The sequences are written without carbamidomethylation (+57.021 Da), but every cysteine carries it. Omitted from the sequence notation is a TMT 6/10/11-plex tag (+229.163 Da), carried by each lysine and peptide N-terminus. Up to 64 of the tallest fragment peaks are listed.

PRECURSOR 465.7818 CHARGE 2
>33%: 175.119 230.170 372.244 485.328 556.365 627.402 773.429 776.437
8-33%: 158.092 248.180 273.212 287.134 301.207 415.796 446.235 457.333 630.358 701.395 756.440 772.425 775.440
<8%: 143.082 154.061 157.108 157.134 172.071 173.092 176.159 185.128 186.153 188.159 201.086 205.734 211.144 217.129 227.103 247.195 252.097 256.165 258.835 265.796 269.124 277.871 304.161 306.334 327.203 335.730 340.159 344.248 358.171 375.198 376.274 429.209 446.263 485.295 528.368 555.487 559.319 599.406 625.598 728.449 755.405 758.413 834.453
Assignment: AALAAER, probability 99%
PTMs: only the fixed ones; Elemental formula: C37[13C]4H72N11[15N]O12; Mass error: -0.7 ppm; Share of listed intensity explained: 67%; Cleavages seen: 6 of 6; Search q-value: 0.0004
Peaks accounted for:
143.08	int. AA
157.11	y1-H2O
157.13	int. AL-CO
158.09	y1-NH3
173.09	int. AE-CO
175.12	y1
185.13	int. AL
201.09	int. AE
230.17	whole tag
256.17	int. ALA
273.21	a1
287.13	y2-NH3
301.21	b1
304.16	y2
327.20	int. ALAA
344.25	a2
358.17	y3-NH3
372.24	b2
375.20	y3
429.21	y4-NH3
446.24	y4
457.33	a3
485.33	b3
528.37	a4
556.37	b4
559.32	y5
599.41	a5
627.40	b5
630.36	y6
728.45	a6
756.44	b6

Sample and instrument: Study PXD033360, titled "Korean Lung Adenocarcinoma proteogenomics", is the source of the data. Taxon: Homo sapiens. Experimental condition: material: lung tissue; clinical group: never-smoker lung adenocarcinoma without EGFR or ALK alteration; extract: tryptic peptides, high-pH reversed-phase fraction, global proteome; fraction: 11. Enzyme used for proteolysis: trypsin. For these measurements the instrument was Q Exactive and fragmentation was done by HCD.